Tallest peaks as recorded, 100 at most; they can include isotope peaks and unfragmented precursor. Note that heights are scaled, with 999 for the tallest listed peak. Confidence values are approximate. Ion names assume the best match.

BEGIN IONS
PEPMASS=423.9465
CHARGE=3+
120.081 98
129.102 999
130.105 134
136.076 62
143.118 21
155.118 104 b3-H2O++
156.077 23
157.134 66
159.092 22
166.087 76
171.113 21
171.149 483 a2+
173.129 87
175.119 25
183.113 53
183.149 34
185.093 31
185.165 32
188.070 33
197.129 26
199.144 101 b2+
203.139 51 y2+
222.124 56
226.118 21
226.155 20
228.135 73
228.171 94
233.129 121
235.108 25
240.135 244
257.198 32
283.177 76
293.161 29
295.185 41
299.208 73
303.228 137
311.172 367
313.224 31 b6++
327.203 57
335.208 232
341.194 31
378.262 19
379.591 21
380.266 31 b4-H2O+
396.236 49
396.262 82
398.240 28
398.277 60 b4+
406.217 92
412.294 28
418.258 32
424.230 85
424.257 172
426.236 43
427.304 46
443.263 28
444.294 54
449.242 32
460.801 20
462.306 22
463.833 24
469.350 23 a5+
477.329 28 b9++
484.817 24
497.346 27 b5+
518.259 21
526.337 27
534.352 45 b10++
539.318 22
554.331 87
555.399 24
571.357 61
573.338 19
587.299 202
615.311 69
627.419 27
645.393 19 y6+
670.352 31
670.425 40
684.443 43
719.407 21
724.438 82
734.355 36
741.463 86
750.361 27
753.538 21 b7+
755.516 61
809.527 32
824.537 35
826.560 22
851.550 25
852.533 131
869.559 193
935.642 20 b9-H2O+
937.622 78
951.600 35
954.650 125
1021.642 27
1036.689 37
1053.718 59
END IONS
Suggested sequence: VVKAVKKSLNIA
Certainty: 90%
Also possible: n/a
PTMs: none
Elemental formula: C58H108N16O15
Calculated monoisotopic mass: 1268.8180 Da
Precursor error: -0.3 ppm
Cleavages seen: 7 of 11
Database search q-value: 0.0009
Taxon: Caenorhabditis elegans
Termini: one end was not made by the enzyme
Order taken from the database: K3-A4, S8-L9, I11-A12

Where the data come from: The origin of the sample is Caenorhabditis elegans. Recorded for this sample: strain: syp-4::ha(ie29); gfp::cosa-1(meIs8); genotype: HA-tagged SYP-4, GFP-tagged COSA-1; material: meiotic nuclei from germline; time: young adult (48 hours after L1); medium: peptone-enriched nematode growth medium with E. coli OP50; treatment: bait: anti-HA antibody (SYP-4::HA); extract: anti-HA immunoprecipitation, in-gel digestion. The digesting enzyme was chymotrypsin.